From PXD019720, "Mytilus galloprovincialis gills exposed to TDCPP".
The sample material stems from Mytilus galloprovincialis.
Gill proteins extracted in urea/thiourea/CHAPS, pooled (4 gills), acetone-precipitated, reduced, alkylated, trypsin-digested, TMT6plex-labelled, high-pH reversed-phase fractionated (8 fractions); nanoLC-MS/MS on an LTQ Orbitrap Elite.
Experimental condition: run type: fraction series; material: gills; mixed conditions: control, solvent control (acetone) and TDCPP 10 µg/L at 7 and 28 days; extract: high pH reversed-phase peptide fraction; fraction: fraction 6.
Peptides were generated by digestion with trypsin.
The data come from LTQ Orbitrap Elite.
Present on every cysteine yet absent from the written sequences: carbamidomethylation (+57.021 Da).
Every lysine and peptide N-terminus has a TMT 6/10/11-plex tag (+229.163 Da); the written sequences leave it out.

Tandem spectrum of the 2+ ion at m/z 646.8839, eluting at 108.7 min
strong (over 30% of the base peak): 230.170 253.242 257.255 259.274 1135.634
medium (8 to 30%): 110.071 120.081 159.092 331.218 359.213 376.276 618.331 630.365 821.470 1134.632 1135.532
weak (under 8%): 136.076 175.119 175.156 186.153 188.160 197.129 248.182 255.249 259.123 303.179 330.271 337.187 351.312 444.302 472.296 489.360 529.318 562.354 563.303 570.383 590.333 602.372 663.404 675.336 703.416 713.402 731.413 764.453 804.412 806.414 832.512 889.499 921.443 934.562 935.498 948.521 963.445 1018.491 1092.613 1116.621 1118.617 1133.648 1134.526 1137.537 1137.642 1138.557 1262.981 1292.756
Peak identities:
y1 +K: 376.276
y2 +W: 562.354
y3 +T: 663.404
y4 +T: 764.453
y5 +G: 821.470
y6 +L: 934.562
b1 +E: 359.213
b2 +L: 472.296
b3 +G: 529.318
b4 +T: 630.365
b5 +T: 731.413
b5-H2O: 713.402
a1: 331.218
a2: 444.302
a4: 602.372
a5: 703.416
parent: 1292.756
imm. W: 159.092
whole tag: 230.170
Match: ELGTTWK
Match probability: 0.99
Competing matches: none close
Molecular formula: C54[13C]8H99N11[15N]2O16 | Calculated monoisotopic mass: 1291.7542 Da | Mass error: -0.7 ppm | Explained intensity: 27% | Backbone bonds with an ion: 6 of 6 | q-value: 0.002 | Protein: Ribose-5-phosphate isomerase (MGAL_10B033314, A0A8B6FAZ7) | Position in protein: 158-164 | Order taken from the database: none